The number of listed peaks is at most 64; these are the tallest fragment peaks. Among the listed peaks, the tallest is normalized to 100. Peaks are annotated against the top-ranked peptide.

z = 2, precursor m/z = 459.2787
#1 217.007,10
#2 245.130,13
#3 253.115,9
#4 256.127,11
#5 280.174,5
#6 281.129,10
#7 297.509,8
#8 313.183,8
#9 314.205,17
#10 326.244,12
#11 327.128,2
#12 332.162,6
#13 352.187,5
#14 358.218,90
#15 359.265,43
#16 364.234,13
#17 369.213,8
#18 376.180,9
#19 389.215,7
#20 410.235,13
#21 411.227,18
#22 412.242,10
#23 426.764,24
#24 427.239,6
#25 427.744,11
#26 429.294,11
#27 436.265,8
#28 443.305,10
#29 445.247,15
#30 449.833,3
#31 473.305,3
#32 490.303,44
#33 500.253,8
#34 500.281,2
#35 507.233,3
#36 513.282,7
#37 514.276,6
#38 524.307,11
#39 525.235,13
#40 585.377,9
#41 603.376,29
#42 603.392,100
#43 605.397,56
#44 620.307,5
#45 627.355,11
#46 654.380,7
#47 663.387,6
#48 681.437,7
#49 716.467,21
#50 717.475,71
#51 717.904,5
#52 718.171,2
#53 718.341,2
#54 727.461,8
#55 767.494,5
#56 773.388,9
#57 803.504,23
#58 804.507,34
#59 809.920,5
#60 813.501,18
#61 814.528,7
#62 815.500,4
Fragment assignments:
internal SLL: 314.205
internal LLM: 358.218
y3: 359.265
b4-H2O: 410.235
b4-NH3: 411.227
internal SLLM: 445.247
y4: 490.303
y5: 603.392
y6: 716.467
y7: 803.504
Candidate sequences:
1. NSLLMLVK, 0.99
Chemical formula: C41H76N10O11S
Explained intensity: 40%
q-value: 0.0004
Order not fixed by the main ion series: L6-K8

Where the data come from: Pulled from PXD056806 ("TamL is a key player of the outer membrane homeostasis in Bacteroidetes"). Species sampled: Flavobacterium johnsoniae. Sample conditions: medium: CYE medium. Digestion was done with trypsin. Note that the instrument was timsTOF Pro.